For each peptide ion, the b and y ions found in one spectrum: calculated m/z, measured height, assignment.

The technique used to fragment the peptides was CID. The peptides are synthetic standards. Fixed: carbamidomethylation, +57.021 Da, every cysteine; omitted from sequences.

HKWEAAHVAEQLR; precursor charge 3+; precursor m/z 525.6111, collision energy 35
[175.12, 2] [y1+]
[266.16, 11] [b2+]
[288.20, 2] [y2+]
[358.21, 2] [y6++]
[362.18, 3] [b6++]
[416.26, 27] [y3+]
[426.74, 27] [y7++]
[430.71, 86] [b7++]
[452.24, 4] [b3+]
[462.26, 4] [y8++]
[480.25, 76] [b8++]
[497.78, 15] [y9++]
[515.76, 17] [b9++]
[545.30, 20] [y4+]
[562.30, 13] [y10++]
[580.29, 6] [b10++]
[581.28, 6] [b4+]
[616.34, 100] [y5+]
[644.32, 6] [b11++]
[652.32, 3] [b5+]
[655.34, 86] [y11++]
[700.86, 6] [b12++]
[715.41, 57] [y6+]
[719.38, 49] [y12++]
[723.36, 15] [b6+]
[852.47, 9] [y7+]
[860.42, 3] [b7+]
[923.51, 3] [y8+]
[994.54, 3] [y9+]

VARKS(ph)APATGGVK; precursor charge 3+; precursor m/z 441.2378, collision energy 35
[147.11, 4] [y1+]
[171.11, 2] [b2+]
[228.16, 9] [b4++]
[303.20, 1] [y3+]
[311.66, 7] [b5++]
[315.18, 100] [y7++]
[327.21, 6] [b3+]
[347.18, 22] [b6++]
[350.70, 11] [y8++]
[360.22, 7] [y4+]
[431.22, 8] [b8++]
[455.31, 29] [b4+]
[461.27, 17] [y5+]
[481.74, 2] [b9++]
[498.25, 5] [y10++]
[510.26, 3] [b10++]
[532.31, 20] [y6+]
[538.77, 4] [b11++]
[576.30, 21] [y11++]
[588.30, 10] [b12++]
[611.82, 19] [y12++]
[622.31, 1] [b5+]
[629.36, 61] [y7+]
[693.34, 6] [b6+]
[700.40, 10] [y8+]

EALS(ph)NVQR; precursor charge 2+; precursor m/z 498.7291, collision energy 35
[175.12, 48] [y1+]
[201.09, 7] [b2+]
[258.65, 2] [y4++]
[303.18, 31] [y2+]
[314.17, 6] [b3+]
[342.15, 4] [y5++]
[398.69, 25] [y6++]
[402.25, 17] [y3+]
[434.21, 15] [y7++]
[481.17, 100] [b4+]
[516.29, 11] [y4+]
[595.21, 11] [b5+]
[683.29, 30] [y5+]
[694.28, 7] [b6+]
[796.37, 8] [y6+]
[822.34, 11] [b7+]
[867.41, 4] [y7+]

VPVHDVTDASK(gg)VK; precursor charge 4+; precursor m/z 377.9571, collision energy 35
[147.11, 4] [y1+]
[197.13, 2] [b2+]
[217.13, 2] [b4++]
[244.66, 1] [y3++]
[246.18, 14] [y2+]
[274.64, 3] [b5++]
[288.18, 4] [y4++]
[323.70, 13] [y5++]
[359.52, 16] [y9+++]
[421.88, 4] [b11+++]
[432.22, 36] [b8++]
[433.26, 15] [b4+]
[438.23, 11] [y11+++]
[454.91, 3] [b12+++]
[467.74, 7] [b9++]
[470.58, 100] [y12+++]
[481.27, 2] [y8++]
[488.32, 11] [y3+]
[511.25, 2] [b10++]
[548.28, 3] [b5+]
[575.35, 9] [y4+]
[632.32, 3] [b11++]
[646.39, 2] [y5+]
[647.35, 2] [b6+]
[761.42, 2] [y6+]

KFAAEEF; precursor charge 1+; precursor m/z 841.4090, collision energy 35
[276.17, 2] [b2+]
[295.13, 3] [y2+]
[347.21, 9] [b3+]
[418.24, 16] [b4+]
[424.17, 2] [y3+]
[495.21, 3] [y4+]
[547.29, 49] [b5+]
[566.25, 8] [y5+]
[676.33, 100] [b6+]
[713.31, 19] [y6+]